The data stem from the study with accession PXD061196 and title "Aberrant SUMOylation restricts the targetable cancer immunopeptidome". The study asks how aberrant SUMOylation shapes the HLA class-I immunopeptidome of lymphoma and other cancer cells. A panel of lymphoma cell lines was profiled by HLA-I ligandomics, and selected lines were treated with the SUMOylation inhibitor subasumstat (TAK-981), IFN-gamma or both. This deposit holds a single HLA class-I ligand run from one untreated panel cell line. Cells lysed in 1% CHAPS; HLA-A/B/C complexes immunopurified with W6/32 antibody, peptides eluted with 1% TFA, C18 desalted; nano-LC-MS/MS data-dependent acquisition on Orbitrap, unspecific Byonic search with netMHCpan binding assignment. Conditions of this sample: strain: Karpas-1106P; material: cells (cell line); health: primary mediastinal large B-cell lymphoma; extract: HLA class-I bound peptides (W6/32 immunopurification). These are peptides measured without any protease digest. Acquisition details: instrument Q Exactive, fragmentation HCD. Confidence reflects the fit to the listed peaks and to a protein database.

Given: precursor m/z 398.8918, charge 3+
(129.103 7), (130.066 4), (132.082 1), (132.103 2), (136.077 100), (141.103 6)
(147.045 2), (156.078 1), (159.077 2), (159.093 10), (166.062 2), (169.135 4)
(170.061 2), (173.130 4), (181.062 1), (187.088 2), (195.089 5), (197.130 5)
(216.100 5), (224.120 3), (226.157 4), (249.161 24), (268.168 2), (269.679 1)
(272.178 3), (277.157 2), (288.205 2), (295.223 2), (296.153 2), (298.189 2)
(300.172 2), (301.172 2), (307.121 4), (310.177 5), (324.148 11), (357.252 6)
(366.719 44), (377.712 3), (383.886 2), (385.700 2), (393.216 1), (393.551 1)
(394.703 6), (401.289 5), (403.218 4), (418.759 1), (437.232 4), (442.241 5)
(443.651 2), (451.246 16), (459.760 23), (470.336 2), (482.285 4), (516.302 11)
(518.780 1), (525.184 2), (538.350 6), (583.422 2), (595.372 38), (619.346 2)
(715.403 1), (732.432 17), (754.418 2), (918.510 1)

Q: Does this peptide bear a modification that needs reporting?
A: No modification to report.

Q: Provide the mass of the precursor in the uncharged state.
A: Take the m/z, subtract 1.00728, multiply what remains by 3, and you get 1193.654 Da.

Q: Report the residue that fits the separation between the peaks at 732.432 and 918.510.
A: Between the peaks lies a gap of 186.078, matching tryptophan (W), for which the residue mass is 186.079.

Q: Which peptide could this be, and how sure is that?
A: YLWHGHLRL (near certain)

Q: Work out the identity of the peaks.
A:
- y1, 132.10
- imm Y, 136.08
- imm W, 159.09
- internal HG, 195.09
- a2, 249.16
- y4++, 269.68
- internal LW-CO, 272.18
- b2, 277.16
- y2, 288.21
- internal WH-CO, 296.15
- y5++, 298.19
- internal LW, 300.17
- internal WH, 324.15
- y6++, 366.72
- precursor-NH3+++, 393.22
- precursor-NH3+++ M+1, 393.55
- y3, 401.29
- internal LWH, 437.23
- y7-NH3++, 451.25
- y7++, 459.76
- y8++, 516.30
- y4, 538.35
- y5, 595.37
- y6-NH3, 715.40
- y6, 732.43
- y7, 918.51

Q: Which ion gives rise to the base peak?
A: The peak at m/z 136.077 is assigned to imm Y, which represents the immonium ion of tyrosine.

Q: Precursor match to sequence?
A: The mass error is +6.5 ppm, as the calculated m/z is 398.8892.